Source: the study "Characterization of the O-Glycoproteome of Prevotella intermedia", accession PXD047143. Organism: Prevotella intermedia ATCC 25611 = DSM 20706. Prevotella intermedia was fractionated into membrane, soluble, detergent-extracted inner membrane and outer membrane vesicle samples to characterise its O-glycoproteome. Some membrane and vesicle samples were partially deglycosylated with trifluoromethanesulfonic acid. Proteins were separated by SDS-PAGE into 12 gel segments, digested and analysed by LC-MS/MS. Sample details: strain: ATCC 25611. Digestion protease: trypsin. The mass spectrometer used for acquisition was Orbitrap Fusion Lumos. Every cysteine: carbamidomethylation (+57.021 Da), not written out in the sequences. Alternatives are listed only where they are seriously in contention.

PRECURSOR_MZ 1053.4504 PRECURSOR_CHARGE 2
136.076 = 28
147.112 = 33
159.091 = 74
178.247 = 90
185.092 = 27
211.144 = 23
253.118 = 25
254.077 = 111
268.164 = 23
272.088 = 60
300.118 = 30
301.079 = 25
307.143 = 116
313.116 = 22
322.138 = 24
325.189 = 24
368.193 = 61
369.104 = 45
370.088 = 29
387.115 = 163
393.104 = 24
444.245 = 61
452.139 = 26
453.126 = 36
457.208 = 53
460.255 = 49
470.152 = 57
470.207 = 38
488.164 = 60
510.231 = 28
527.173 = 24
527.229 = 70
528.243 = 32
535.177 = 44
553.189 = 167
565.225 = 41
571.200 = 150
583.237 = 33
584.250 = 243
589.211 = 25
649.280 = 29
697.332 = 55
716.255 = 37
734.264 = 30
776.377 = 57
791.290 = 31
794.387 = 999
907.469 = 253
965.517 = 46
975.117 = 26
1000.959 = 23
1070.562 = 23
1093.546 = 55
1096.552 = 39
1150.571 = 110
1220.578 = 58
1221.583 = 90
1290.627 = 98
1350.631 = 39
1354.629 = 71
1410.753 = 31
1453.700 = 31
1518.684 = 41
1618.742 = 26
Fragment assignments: 136.076: Imm-Y; 147.112: y1; 159.091: Imm-W; 211.144: internal LP; 254.077: b2-H2O; 268.164: internal PLG; 272.088: b2; 307.143: y2; 322.138: internal TYG; 325.189: internal PLGG; 369.104: b3-H2O; 370.088: b3-NH3; 387.115: b3; 470.152: b4-H2O; 470.207: y3; 488.164: b4; 527.229: y4; 571.200: b5-H2O; 584.250: y5; 589.211: b5; 697.332: y6; 734.264: b6-H2O; 791.290: b7-H2O; 794.387: y7; 907.469: y8; 1093.546: y9; 1150.571: y10; 1290.627: y12-CH4SO; 1354.629: y12; 1453.700: y13-CH4SO; 1618.742: y14
Potential peptides: {"[+42.0106]-NDDTTYGM[+15.9949]GWLPLGGYCK": "good"}
Modifications: acetylation on the N-terminus and oxidation on M8
Theoretical neutral mass: 2104.8870 Da
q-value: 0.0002
Measured neutral mass: 2104.886 Da
Order not shown by the fragments: N1-D2, G7-M8